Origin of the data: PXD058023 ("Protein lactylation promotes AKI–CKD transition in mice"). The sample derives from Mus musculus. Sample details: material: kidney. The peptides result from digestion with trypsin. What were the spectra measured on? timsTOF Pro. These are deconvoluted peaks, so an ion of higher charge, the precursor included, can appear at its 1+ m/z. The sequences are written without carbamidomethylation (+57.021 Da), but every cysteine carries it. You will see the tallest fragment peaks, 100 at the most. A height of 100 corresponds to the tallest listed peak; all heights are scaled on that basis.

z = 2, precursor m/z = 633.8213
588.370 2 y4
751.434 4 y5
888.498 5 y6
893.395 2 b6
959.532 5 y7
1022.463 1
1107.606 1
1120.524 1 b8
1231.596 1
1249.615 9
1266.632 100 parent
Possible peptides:
* CFAHYK(+86.04)QVK, weak, 40%